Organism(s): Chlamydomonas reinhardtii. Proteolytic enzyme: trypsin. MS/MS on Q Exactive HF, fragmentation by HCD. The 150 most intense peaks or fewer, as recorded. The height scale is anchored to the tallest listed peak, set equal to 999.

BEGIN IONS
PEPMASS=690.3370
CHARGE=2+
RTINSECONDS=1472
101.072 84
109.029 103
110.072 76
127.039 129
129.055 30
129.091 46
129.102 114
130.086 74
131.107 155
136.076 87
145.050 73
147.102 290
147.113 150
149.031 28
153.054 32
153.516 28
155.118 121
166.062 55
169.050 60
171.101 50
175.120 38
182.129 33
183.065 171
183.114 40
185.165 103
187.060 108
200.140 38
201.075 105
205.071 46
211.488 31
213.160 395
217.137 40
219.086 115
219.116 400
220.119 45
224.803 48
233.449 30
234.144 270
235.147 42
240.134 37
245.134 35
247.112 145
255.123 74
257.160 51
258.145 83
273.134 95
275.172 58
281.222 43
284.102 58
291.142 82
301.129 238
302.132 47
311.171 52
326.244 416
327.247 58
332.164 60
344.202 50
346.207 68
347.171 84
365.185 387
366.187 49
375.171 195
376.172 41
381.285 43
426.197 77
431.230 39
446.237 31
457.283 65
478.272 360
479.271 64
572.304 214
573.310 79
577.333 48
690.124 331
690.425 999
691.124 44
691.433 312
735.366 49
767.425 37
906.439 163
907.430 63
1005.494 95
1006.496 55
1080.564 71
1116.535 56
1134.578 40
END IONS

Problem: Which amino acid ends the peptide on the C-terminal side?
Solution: Lysine, i.e. K.

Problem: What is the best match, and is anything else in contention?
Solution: M[Oxidation]VQVGNYPEAQK, confident, 99%

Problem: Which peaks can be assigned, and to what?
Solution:
101.072  immonium Q
129.102  y1-18
130.086  y1-17
136.076  immonium Y
147.113  y1
183.114  b2-64
219.116  a2
220.119  a2 13C
247.112  b2
257.160  y2-18
258.145  y2-17
275.172  y2
311.171  b3-64
346.207  y3
347.171  a3
375.171  b3
376.172  b3 13C
426.197  internal PEAQ
572.304  y5
573.310  y5 13C
735.366  y6
906.439  y8
1005.494  y9
1006.496  y9 13C
1116.535  y10-17

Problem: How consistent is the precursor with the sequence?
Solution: The m/z calculates to 690.3348, so the error is +3.1 ppm.

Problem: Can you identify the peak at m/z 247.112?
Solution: You are looking at b2 at m/z 247.112, which corresponds to the first 2 residues (MV), charge 1+.